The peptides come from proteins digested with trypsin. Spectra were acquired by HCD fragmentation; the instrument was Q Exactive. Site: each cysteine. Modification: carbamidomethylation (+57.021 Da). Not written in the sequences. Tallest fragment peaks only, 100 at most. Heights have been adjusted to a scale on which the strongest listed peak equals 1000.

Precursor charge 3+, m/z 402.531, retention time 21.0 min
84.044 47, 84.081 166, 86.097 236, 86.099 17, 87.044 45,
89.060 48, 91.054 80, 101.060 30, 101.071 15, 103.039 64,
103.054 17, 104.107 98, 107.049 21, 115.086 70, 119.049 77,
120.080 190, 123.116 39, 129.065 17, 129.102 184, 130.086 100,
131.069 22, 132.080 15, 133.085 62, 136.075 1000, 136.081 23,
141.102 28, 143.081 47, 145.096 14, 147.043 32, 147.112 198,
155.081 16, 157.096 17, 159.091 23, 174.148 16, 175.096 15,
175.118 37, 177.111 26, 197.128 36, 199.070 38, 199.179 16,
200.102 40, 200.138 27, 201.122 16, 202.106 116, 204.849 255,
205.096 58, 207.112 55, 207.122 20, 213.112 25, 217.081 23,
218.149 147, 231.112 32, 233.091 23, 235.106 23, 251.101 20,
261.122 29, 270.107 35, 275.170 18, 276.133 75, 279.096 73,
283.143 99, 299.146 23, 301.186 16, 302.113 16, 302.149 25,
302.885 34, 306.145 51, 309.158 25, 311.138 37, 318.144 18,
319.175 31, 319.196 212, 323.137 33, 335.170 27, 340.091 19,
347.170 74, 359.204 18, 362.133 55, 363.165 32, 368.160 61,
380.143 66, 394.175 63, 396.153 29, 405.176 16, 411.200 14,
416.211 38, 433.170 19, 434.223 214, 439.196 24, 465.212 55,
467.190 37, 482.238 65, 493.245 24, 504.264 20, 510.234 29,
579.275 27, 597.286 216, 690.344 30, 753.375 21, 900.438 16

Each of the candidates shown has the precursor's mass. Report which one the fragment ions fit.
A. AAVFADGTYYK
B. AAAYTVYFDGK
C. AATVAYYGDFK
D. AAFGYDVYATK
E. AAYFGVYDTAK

Which one? E, AAYFGVYDTAK. The counts of b and y ions that match are 2 for A, 2 for B, 2 for C, 5 for D and 11 for E.

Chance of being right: 99%
Fragment annotation: 84.081 imm(K-NH3) | 115.086 a2 | 120.080 imm(F) | 129.102 y1-H2O | 130.086 y1-NH3 | 136.075 imm(Y) | 143.081 b2 | 147.112 y1 | 157.096 internal GV | 199.070 internal DT-H2O | 200.138 y2-H2O | 201.122 y2-NH3 | 205.096 internal FG | 207.112 internal AY-CO | 217.081 internal DT | 218.149 y2 | 235.106 internal AY | 251.101 internal YD-CO | 279.096 internal YD | 283.143 internal YF-CO | 299.146 y5^2 | 301.186 y3-H2O | 306.145 b3 | 311.138 internal YF | 319.196 y3 | 362.133 internal YDT-H2O | 368.160 internal YFG | 380.143 internal YDT | 416.211 y4-H2O | 434.223 y4 | 439.196 internal AYFG | 482.238 a5 | 510.234 b5 | 579.275 y5-H2O | 597.286 y5 | 753.375 y7 | 900.438 y8